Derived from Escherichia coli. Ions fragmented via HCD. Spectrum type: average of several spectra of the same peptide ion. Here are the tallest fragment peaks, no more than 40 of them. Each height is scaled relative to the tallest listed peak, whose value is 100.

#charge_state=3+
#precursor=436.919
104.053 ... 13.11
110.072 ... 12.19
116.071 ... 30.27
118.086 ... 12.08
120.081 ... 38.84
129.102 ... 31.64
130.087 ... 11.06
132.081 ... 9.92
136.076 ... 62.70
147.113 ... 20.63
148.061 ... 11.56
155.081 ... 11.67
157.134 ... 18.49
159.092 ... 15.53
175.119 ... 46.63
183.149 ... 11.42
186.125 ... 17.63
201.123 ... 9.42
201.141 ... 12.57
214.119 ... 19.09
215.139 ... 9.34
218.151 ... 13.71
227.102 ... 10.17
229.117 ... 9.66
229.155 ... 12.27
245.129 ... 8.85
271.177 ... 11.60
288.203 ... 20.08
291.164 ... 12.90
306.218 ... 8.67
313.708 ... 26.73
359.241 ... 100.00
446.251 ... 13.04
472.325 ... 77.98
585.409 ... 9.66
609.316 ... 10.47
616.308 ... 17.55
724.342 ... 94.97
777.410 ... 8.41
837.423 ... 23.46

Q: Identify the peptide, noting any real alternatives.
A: FRAAYDLLALR
Probability: 99%

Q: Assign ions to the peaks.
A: 120.081 [F immonium] | 136.076 [Y immonium] | 175.119 [y1+] | 201.123 [int. DL-CO] | 229.117 [int. DL] | 271.177 [y2-NH3+] | 288.203 [y2+] | 359.241 [y3+] | 446.251 [b4+] | 472.325 [y4+] | 585.409 [y5+] | 609.316 [b5+] | 724.342 [b6+] | 837.423 [b7+]

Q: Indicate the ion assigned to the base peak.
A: m/z 359.241 corresponds to y3+, i.e. the last 3 residues (ALR), charge 1+.

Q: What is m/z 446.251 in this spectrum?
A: m/z 446.251 is identified as b4+, representing the first 4 residues (FRAA), charge 1+.